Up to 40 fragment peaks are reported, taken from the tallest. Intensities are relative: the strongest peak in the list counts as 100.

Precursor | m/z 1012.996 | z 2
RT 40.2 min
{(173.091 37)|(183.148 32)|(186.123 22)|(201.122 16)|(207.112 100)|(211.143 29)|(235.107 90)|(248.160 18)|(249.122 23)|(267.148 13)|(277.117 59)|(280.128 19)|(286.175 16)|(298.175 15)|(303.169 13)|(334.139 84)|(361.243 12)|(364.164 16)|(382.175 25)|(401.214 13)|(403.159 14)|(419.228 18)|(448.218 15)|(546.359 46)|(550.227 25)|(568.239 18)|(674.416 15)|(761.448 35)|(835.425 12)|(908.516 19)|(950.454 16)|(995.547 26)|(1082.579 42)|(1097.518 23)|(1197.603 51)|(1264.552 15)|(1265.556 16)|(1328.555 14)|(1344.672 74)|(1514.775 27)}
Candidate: SFFEGIFDSSFSQK(cam)ITK, 90%
PTMs: carbamidomethylation on K14 | Chemical formula: C94H137N21O29 | Explained intensity: 72% | From protein: UspA domain protein (Fjoh_2708, A5FGE1) | Location: 249-265 | Protein's organism: Flavobacterium johnsoniae
Labelled peaks: 207.112 is a2+ | 235.107 is b2+ | 248.160 is y2+ | 249.122 is int(FE-CO) | 277.117 is int(FE) | 334.139 is int(FEG) | 361.243 is y3+ | 364.164 is b3-H2O+ | 382.175 is b3+ | 401.214 is int(SQK(cam)) | 546.359 is y4+ | 550.227 is b5-H2O+ | 568.239 is b5+ | 674.416 is y5+ | 761.448 is y6+ | 908.516 is y7+ | 995.547 is y8+ | 1082.579 is y9+ | 1197.603 is y10+ | 1264.552 is b11+ | 1265.556 is b11+ 13C | 1344.672 is y11+ | 1514.775 is y13+

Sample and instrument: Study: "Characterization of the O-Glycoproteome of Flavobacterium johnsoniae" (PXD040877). Taxon: Flavobacterium johnsoniae UW101. Recorded for this sample: strain: UW101; material: soluble fraction; extract: SDS-PAGE gel bands, trypsin digest. For digestion, trypsin was used. Instrument used: Orbitrap Fusion Lumos.